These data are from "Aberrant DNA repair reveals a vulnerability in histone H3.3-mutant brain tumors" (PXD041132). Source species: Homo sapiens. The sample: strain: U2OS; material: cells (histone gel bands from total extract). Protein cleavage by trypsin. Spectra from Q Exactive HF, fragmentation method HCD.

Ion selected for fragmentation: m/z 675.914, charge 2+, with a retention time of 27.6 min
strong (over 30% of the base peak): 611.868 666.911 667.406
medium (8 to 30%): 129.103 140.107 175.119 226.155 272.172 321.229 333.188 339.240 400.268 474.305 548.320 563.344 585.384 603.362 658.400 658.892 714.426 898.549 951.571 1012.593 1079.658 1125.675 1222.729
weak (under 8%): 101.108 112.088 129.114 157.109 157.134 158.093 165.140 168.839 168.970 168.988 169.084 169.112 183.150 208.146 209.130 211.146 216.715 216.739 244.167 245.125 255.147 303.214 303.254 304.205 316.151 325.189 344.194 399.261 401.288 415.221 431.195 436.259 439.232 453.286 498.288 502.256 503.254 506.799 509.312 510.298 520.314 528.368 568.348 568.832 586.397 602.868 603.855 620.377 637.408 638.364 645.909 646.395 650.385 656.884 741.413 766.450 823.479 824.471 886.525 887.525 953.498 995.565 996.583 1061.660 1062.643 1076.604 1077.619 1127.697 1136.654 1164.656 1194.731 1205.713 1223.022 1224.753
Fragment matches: 175.119 -> y1 | 272.172 -> y2 | 400.268 -> y3 | 528.368 -> y4 | 585.384 -> y5 | 714.426 -> y6 | 898.549 -> y7 | 1012.593 -> y8 | 506.799 -> y8^2+ | 1125.675 -> y9 | 563.344 -> y9^2+ | 1222.729 -> y10 | 611.868 -> y10^2+ | 226.155 -> b2 | 339.240 -> b3 | 453.286 -> b4 | 637.408 -> b5 | 766.450 -> b6 | 823.479 -> b7 | 951.571 -> b8 | 1079.658 -> b9 | 157.109 -> y1-H2O | 158.093 -> y1-NH3 | 255.147 -> y2-NH3 | 995.565 -> y8-NH3 | 498.288 -> y8-NH3^2+ | 1205.713 -> y10-NH3 | 602.868 -> y10-H2O^2+ | 603.362 -> y10-NH3^2+ | 208.146 -> b2-H2O | 209.130 -> b2-NH3 | 321.229 -> b3-H2O | 436.259 -> b4-NH3 | 620.377 -> b5-NH3 | 1061.660 -> b9-H2O | 1062.643 -> b9-NH3 | 101.108 -> a1 | 666.911 -> parent-H2O^2+ | 667.406 -> parent-NH3^2+ | 183.150 -> internal-PL-CO | 211.146 -> internal-PL | 325.189 -> internal-PLN | 509.312 -> internal-PLNK[Propionyl] | 112.088 -> R-NH3 immonium | 129.114 -> R immonium
Sequence: KPLNK[Propionyl]EGKKPR, 90%
Formula: C60H107N19O16 | Calculated mass: 1349.8143 Da | Explained intensity: 72% | Bond coverage: 10 of 10 | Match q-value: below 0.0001 | Protein: Small ribosomal subunit protein eS6 (RPS6, P62753) | Residues: 160-170 | Organism: Homo sapiens | Neutral mass: 1349.813 Da | Residues the ladder does not order: none